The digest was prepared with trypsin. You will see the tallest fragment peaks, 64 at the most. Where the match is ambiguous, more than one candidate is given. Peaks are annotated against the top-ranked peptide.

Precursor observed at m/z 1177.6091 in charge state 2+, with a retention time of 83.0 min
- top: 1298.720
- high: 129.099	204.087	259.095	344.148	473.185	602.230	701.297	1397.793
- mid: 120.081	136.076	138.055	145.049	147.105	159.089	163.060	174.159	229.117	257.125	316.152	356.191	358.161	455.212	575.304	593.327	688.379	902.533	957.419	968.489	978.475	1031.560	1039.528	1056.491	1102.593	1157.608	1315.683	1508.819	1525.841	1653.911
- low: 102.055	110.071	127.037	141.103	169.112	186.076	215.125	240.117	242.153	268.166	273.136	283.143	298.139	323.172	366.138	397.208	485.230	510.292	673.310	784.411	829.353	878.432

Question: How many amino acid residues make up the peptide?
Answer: Residue count: 21.

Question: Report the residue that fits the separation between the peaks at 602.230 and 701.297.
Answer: That is a gap of 99.067, so it matches valine (V) (residue mass 99.068).

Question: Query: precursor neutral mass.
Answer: 2353.204 Da, calculated as (m/z − 1.00728) × 2.

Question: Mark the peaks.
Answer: y12 1298.72; b5 602.23; b4 473.19; b3 344.15; b6 701.30; y13 1397.79; b9 1056.49; b8 957.42; y10 1102.59; y14 1525.84; y5 575.30; VQQ internal 356.19; a3 316.15; y8 902.53; y15 1653.91; y9 1031.56; VEE internal 358.16; QQ internal 257.13; VE internal 229.12; y6 688.38; y14-NH3 1508.82; PVAE internal 397.21; PVAEL internal 510.29; b7 829.35; PVA internal 268.17; a1 102.06

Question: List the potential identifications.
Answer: [Acetyl]-SDVEEVQQVPVAELTIEDALK
Certainty: highly likely, 90%